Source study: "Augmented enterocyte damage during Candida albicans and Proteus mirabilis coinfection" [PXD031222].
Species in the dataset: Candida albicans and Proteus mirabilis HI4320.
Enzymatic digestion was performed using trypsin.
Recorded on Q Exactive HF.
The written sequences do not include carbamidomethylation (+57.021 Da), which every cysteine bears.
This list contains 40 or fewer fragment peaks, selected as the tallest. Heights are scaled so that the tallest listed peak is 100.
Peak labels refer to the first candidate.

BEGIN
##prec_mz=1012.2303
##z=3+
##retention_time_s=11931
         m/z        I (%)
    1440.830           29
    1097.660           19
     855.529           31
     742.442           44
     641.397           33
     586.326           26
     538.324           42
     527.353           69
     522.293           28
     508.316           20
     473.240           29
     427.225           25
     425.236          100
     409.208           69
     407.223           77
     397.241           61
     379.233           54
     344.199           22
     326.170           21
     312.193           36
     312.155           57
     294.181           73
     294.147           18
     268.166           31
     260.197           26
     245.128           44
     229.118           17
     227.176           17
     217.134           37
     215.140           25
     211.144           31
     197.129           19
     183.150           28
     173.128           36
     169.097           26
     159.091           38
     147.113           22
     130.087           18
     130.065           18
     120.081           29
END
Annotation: 147.113 (y1 +K); 260.197 (y2 +L); 527.353 (y5 +PAV); 641.397 (y6 +N); 742.442 (y7 +T); 855.529 (y8 +L); 1097.660 (y10 +EL); 1440.830 (y13 +PFV); 312.155 (b3 +(-17.03)-QIS); 425.236 (b4 +L); 538.324 (b5 +I); 130.087 (y1-NH3); 294.147 (b3-H2O); 407.223 (b4-H2O); 197.129 (a2); 397.241 (a4); 169.097 (internal-PA); 183.150 (internal-PL-CO); 211.144 (internal-PL); 215.140 (internal-LT); 217.134 (internal-PF-CO); 227.176 (internal-LI); 229.118 (internal-ID); 245.128 (internal-PF); 268.166 (internal-PAV); 294.181 (internal-PLT-H2O); 312.193 (internal-PLT); 326.170 (internal-IDP); 344.199 (internal-PFV); 473.240 (internal-PFVE); 586.326 (internal-PFVEL); 120.081 (imm. F); 159.091 (imm. W)
Matches:
1) (-17.03)-QISLIDPLTITEWTPFVELLTNPAVLK (prob. 90%)
Chemical formula: C144H228N30O41 | Error: +0.4 ppm | Protein: Ribonuclease D (rnd, B4EVV4) | Protein positions: 51-77 | Observed mass: 3033.669 Da | Order not shown by the fragments: Q1-S3, D6-T14, P15-V17, E18-L19, P23-V25